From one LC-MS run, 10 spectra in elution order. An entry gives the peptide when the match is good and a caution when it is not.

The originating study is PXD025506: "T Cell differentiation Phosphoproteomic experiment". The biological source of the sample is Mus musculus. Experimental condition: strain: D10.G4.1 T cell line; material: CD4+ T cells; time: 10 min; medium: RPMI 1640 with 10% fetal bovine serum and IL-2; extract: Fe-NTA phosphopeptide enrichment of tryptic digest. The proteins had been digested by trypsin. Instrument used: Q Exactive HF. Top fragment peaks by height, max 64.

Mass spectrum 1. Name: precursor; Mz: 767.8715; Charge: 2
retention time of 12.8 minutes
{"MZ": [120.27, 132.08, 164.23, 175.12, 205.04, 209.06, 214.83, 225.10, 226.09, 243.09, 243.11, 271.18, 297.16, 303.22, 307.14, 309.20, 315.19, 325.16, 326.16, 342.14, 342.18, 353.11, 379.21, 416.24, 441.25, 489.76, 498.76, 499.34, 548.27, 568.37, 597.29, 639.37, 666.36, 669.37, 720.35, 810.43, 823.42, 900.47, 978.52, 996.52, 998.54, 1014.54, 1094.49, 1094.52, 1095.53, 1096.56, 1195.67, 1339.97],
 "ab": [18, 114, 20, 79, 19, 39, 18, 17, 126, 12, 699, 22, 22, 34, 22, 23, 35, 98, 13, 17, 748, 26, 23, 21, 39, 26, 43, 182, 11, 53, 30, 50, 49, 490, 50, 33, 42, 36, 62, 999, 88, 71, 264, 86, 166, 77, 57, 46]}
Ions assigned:
y1+	175.12
b2-H2O+	225.10
b2-NH3+	226.09
b2+	243.11
y2+	303.22
b3+	342.18
b4+	441.25
y9-H3PO4++	498.76
y4+	499.34
y5-H3PO4+	568.37
y10++	597.29
y9-H3PO4+	996.52
y9+	1094.49
Candidate sequences:
  NQVVPESDS(ph)PVKR: probable

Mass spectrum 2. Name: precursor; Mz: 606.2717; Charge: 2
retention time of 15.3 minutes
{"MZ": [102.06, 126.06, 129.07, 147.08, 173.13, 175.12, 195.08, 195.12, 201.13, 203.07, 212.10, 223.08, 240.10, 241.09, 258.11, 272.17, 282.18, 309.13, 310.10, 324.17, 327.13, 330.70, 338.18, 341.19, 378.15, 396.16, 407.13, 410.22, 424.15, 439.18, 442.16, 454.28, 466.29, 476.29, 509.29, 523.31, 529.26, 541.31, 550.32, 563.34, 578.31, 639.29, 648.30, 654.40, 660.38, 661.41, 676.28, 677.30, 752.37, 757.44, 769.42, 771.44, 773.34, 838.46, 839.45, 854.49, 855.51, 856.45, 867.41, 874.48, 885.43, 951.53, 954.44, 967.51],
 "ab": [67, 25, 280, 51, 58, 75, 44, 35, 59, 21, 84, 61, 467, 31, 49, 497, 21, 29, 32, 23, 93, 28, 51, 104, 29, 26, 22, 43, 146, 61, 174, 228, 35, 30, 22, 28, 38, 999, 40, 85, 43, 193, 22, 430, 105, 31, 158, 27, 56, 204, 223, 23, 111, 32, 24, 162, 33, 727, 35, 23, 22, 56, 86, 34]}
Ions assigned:
a1+	102.06
y1+	175.12
int. IS	201.13
b2-H2O+	240.10
b2-NH3+	241.09
b2+	258.11
y2+	272.17
b3-H2O+	327.13
y3-H3PO4+	341.19
b4-H2O+	442.16
y4-H3PO4+	454.28
y5-H3PO4+	541.31
y5+	639.29
y6-H3PO4+	654.40
y6+	752.37
y7-H3PO4+	769.42
y8-H3PO4+	856.45
y7+	867.41
y8+	954.44
Candidate sequences:
  EQSDISIS(ph)PR: secure

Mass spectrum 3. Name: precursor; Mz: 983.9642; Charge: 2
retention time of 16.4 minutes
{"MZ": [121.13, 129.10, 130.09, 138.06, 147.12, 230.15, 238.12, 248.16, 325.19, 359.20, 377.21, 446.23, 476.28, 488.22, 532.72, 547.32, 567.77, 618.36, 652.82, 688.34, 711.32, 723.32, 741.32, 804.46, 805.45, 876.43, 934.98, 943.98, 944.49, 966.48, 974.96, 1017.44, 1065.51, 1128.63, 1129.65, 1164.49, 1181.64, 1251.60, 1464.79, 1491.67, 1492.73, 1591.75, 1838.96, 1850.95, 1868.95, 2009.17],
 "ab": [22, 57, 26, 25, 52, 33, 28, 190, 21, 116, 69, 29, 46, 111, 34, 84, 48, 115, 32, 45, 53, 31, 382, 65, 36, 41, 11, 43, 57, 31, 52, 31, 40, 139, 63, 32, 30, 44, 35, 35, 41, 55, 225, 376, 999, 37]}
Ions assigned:
y1-H2O+	129.10
y1-NH3+	130.09
y1+	147.12
y2-H2O+	230.15
y2+	248.16
int. PQV	325.19
y3-H2O+	359.20
y3+	377.21
y4+	476.28
b4+	488.22
b9++	532.72
y5+	547.32
y6+	618.36
b7-H3PO4+	741.32
y8+	804.46
parent-H3PO4++	934.98
parent-H2O++	974.96
b10-H3PO4+	1065.51
y11+	1128.63
b12-H3PO4+	1251.60
b14+	1491.67
Candidate sequences:
  SEDRPSS(ph)PQVSVAAVETK: favoured
  SEDRPS(ph)SPQVSVAAVETK: outside chance
The site of the modification is ambiguous.

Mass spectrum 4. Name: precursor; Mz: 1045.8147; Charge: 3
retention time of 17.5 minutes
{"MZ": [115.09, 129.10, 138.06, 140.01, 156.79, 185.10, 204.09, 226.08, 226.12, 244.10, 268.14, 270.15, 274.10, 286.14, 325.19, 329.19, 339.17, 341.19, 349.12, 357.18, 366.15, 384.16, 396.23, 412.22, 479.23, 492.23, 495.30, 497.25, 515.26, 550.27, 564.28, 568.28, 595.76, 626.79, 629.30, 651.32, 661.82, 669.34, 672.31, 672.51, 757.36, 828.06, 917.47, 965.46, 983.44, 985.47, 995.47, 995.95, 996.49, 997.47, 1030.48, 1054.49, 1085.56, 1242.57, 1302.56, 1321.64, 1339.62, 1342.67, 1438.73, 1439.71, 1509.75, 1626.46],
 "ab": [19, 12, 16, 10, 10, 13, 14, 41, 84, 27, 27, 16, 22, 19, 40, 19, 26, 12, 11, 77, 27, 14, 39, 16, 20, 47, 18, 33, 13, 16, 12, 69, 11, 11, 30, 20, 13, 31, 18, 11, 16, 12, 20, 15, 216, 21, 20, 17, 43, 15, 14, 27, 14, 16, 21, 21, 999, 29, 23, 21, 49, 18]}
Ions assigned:
y1-H2O+	129.10
int. PQ	226.12
b3-H3PO4+	244.10
int. PST	286.14
int. PQV	325.19
b4-H3PO4+	357.18
y4+	492.23
y6+	757.36
y17++	917.47
y18-H2O++	965.46
y8+	983.44
y9+	1054.49
y11+	1242.57
y12+	1339.62
Candidate sequences:
  SSS(ph)LSAATSSQTNPQVAVPSTAPEQHSEEK: outside chance
  SS(ph)SLSAATSSQTNPQVAVPSTAPEQHSEEK: outside chance
  S(ph)SSLSAATSSQTNPQVAVPSTAPEQHSEEK: outside chance
  SSSLSAATS(ph)SQTNPQVAVPSTAPEQHSEEK: outside chance
The site of the modification is ambiguous.

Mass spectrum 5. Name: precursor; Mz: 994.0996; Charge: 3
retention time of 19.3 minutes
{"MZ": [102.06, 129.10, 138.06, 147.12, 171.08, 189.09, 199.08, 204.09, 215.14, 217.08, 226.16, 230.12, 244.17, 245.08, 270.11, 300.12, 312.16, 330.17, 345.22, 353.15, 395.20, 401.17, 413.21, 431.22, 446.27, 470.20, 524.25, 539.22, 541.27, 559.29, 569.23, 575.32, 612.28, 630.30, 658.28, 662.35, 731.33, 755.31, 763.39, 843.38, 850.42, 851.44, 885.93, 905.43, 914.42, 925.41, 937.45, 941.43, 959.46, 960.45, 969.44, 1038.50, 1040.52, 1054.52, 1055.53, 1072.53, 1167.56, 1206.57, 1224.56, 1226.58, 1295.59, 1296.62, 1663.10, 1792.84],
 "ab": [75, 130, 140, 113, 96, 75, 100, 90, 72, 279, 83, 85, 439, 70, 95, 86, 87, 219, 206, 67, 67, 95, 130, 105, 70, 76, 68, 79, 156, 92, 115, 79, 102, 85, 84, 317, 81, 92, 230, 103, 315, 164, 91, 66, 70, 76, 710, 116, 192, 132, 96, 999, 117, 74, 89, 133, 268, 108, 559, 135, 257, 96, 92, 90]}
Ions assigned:
immonium E	102.06
y1-H2O+	129.10
y1+	147.12
a2+	189.09
b2-H2O+	199.08
int. LT	215.14
b2+	217.08
int. TQ	230.12
y2+	244.17
int. DE	245.08
b3-H2O+	312.16
b3+	330.17
y3+	345.22
b4-H2O+	413.21
b4+	431.22
y4+	446.27
b5-H2O+	541.27
b5+	559.29
y5+	575.32
y6+	662.35
b7+	731.33
y7+	763.39
y8+	850.42
y9+	937.45
b9-H2O+	941.43
y10+	1038.50
b10-H2O+	1054.52
b10-H2O+ iso1	1055.53
b10+	1072.53
y11+	1167.56
y12-H2O+	1206.57
y12+	1224.56
y13+	1295.59
Candidate sequences:
  TDLTQGDEVIDTTS(ph)EAGETSSTSETTPK: uncertain
  TDLTQGDEVIDTT(ph)SEAGETSSTSETTPK: outside chance
  TDLTQGDEVIDT(ph)TSEAGETSSTSETTPK: outside chance
The site of the modification is ambiguous.

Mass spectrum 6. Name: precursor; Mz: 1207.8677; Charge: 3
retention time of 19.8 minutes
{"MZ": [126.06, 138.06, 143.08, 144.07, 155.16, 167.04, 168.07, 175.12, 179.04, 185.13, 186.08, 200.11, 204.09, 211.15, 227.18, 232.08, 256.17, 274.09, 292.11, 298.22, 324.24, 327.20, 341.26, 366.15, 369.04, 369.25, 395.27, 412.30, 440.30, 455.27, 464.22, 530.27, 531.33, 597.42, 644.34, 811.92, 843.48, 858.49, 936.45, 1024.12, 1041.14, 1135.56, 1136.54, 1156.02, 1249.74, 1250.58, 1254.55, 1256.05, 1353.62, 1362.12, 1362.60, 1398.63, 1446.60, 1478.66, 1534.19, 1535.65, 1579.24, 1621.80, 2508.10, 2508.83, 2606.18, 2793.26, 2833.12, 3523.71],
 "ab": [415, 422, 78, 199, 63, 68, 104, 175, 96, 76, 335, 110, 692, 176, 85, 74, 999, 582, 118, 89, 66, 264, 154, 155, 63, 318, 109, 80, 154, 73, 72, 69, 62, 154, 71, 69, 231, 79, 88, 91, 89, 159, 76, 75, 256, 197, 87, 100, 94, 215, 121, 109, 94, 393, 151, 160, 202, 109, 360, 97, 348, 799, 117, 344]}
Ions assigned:
b2+	143.08
y1+	175.12
b3+	256.17
int. ALL	298.22
a4+	341.26
b4+	369.25
b5+	440.30
y4+	464.22
y9+	936.45
y12+	1135.56
y13+	1250.58
y24-H3PO4++	1254.55
y28-H3PO4++	1478.66
y16+	1621.80
y24-H3PO4+	2508.10
y27-H3PO4+	2793.26
Candidate sequences:
  AALLAQYADVT(ph)DEEDEADKKDDAGASTANVSSDR: probable
  AALLAQY(ph)ADVTDEEDEADKKDDAGASTANVSSDR: outside chance
The site of the modification is ambiguous.

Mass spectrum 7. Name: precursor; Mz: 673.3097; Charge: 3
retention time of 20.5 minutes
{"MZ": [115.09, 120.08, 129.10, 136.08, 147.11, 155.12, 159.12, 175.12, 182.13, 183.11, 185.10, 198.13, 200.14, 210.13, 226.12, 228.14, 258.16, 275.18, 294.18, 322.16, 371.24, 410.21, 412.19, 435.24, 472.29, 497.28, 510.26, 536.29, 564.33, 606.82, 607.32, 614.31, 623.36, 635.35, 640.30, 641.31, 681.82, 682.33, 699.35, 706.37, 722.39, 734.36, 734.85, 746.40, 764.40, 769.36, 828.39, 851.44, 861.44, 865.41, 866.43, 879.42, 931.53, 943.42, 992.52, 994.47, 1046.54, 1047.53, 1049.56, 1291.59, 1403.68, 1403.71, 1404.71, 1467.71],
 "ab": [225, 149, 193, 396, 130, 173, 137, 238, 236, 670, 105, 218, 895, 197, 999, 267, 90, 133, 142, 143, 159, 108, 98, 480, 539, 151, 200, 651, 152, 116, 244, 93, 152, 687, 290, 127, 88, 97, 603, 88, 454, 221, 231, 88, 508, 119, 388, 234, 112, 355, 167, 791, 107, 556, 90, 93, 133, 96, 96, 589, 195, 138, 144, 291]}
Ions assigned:
immonium Y	136.08
y1+	175.12
a2+	200.14
b2-H2O+	210.13
b2+	228.14
y2+	322.16
y3-CH4SO+	371.24
y3+	435.24
y4-CH4SO+	472.29
y4+	536.29
y5-CH4SO+	635.35
y5-NH3+	682.33
y5+	699.35
y13-H3PO4++	734.36
y6-CH4SO+	764.40
y6+	828.39
y7-CH4SO+	879.42
y7+	943.42
y8-CH4SO+	992.52
y13-H3PO4+	1467.71
Candidate sequences:
  QVPQPS(ph)SASLDEYTLM(ox)R: outside chance
  QVPQPSSAS(ph)LDEYTLM(ox)R: outside chance
  QVPQPSS(ph)ASLDEYTLM(ox)R: outside chance
The site of the modification is ambiguous.

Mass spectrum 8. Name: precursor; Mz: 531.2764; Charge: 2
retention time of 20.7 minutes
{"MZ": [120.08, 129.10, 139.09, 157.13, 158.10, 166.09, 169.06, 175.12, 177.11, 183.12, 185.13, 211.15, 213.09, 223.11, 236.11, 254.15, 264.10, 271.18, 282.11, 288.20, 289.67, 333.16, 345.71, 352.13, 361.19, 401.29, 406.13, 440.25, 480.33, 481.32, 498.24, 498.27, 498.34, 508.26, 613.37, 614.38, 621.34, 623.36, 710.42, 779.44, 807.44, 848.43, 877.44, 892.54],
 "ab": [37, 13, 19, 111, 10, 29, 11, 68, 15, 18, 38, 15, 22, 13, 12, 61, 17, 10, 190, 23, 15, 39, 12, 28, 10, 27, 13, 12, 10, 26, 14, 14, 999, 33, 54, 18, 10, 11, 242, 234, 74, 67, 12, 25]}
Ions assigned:
a2+	157.13
y1-NH3+	158.10
y1+	175.12
b2+	185.13
int. PD	213.09
b3-H3PO4+	254.15
y2-NH3+	271.18
y2+	288.20
b3+	352.13
y3+	401.29
y4-H2O+	480.33
y4-NH3+	481.32
y4+	498.34
y5+	613.37
y6+	710.42
y7-H3PO4+	779.44
y8-H3PO4+	892.54
Candidate sequences:
  ALS(ph)PDPLLR: secure

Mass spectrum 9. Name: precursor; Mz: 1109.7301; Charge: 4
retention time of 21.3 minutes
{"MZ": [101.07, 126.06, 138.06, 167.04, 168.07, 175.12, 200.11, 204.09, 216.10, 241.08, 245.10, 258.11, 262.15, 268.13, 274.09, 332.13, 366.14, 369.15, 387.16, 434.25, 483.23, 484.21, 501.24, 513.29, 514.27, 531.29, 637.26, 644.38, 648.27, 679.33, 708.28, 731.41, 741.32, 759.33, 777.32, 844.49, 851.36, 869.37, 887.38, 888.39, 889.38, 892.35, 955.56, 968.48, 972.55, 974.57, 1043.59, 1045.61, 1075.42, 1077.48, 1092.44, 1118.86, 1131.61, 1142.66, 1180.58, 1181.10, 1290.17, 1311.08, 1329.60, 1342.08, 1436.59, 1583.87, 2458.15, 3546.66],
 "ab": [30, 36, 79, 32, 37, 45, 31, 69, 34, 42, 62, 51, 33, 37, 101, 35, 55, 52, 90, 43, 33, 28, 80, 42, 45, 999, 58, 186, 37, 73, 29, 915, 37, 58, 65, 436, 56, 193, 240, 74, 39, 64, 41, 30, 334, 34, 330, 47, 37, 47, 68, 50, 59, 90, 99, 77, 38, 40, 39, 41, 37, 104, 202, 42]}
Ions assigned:
a1+	101.07
y1+	175.12
int. AQ	200.11
b2-NH3+	241.08
b2+	258.11
y2+	262.15
b3-H2O+	369.15
y4+	434.25
b4+	484.21
y10-H2O++	513.29
y5+	531.29
y6+	644.38
int. PM(ox)STTN	648.27
y7+	731.41
b7-H2O+	741.32
b7+	759.33
y8+	844.49
b8-H2O+	869.37
b8+	887.38
y9+	972.55
y10+	1043.59
y11+	1142.66
y22-H3PO4++	1180.58
y24++	1329.60
y15+	1583.87
y22+	2458.15
Candidate sequences:
  QEEPSTSQPM(ox)STTNEDAEPES(ph)GRST(ph)PDTQVAQLSLPTASR: outside chance
  QEEPSTSQPM(ox)STTNEDAEPESGRS(ph)T(ph)PDTQVAQLSLPTASR: outside chance
  QEEPSTSQPM(ox)STTNEDAEPES(ph)GRS(ph)TPDTQVAQLSLPTASR: outside chance
The site of the modification is ambiguous.

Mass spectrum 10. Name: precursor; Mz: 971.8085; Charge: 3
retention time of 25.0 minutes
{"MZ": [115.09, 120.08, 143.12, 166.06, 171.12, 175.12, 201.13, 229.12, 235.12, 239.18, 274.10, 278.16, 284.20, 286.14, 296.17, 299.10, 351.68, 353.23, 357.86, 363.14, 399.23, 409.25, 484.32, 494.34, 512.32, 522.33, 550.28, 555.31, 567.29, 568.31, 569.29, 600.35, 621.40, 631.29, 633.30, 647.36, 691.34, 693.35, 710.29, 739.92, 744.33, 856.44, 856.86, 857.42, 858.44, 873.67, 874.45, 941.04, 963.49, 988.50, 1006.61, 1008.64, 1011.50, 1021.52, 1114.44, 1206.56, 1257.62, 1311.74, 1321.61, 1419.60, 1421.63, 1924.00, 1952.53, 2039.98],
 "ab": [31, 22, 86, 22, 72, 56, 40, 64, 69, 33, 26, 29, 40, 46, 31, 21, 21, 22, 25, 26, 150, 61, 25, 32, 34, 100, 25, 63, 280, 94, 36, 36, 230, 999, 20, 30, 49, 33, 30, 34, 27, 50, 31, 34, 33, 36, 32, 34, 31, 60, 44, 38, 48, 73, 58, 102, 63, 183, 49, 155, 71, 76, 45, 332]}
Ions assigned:
a2+	143.12
b2+	171.12
y1+	175.12
int. ID-CO	201.13
int. ID	229.12
int. PH	235.12
int. PPT-H2O	278.16
b3+	284.20
int. PPT	296.17
int. TNM(ox)	363.14
b4+	399.23
int. PPTI	409.25
a5+	484.32
b5+	512.32
int. PPTIL	522.33
y5-CH4SO+	567.29
int. PPTILV	621.40
y5+	631.29
y13++	710.29
b8-H2O+	856.44
b8-NH3+	857.42
b8+	874.45
y19-H2O++	1011.50
y10+	1114.44
y13-H3PO4+	1321.61
y13+	1419.60
y19+	2039.98
Candidate sequences:
  GIIDLTNM(ox)PPTILVPHAGGTST(ph)PPM(ox)DR: uncertain
  GIIDLTNM(ox)PPTILVPHAGGTS(ph)TPPM(ox)DR: outside chance
  GIIDLTNM(ox)PPTILVPHAGGT(ph)STPPM(ox)DR: outside chance
The site of the modification is ambiguous.